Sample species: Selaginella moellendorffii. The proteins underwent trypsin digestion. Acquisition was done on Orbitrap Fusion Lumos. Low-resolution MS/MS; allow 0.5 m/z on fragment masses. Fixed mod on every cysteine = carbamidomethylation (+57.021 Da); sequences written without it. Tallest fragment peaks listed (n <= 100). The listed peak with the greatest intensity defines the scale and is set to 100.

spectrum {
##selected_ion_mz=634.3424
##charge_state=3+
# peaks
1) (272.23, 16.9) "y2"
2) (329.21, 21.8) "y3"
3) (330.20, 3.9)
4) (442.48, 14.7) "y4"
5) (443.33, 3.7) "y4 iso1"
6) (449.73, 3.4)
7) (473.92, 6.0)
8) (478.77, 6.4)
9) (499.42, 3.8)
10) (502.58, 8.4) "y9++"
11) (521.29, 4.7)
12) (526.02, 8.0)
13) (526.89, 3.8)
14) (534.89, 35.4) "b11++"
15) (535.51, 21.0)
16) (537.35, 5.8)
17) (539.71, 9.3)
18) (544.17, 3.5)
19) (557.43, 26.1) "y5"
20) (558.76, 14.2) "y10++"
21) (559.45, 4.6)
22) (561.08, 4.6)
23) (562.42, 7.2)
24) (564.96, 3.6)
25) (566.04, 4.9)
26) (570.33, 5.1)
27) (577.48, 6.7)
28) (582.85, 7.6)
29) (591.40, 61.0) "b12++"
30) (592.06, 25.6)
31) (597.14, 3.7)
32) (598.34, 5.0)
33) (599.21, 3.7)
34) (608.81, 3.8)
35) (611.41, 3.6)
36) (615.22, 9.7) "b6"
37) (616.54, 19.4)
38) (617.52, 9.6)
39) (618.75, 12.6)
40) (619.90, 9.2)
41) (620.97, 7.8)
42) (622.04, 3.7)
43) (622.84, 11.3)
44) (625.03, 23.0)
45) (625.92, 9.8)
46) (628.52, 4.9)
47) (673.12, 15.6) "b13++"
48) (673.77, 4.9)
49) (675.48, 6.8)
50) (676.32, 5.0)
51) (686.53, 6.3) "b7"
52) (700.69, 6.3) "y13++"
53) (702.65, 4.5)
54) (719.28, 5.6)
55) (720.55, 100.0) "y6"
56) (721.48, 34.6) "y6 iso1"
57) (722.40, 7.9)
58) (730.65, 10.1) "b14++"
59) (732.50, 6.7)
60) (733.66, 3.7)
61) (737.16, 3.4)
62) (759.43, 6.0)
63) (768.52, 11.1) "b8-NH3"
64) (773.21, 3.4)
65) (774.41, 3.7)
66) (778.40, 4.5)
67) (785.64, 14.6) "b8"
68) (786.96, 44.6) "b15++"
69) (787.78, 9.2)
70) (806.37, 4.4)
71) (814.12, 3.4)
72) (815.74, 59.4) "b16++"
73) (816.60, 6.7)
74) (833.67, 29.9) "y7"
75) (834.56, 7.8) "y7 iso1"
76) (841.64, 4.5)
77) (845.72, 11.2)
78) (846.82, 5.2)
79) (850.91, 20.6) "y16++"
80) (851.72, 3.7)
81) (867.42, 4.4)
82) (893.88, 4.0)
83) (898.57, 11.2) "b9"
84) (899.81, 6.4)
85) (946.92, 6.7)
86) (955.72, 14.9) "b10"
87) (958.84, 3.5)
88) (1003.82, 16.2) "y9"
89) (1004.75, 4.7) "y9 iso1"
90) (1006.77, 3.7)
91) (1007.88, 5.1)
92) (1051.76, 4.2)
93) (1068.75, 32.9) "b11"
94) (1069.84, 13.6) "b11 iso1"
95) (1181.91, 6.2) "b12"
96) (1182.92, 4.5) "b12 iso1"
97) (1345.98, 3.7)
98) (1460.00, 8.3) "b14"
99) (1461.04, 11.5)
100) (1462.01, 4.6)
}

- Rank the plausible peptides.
  1. NSEGNIAVIGLLYDIGPR: 99%

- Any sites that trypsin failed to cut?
  The peptide contains none.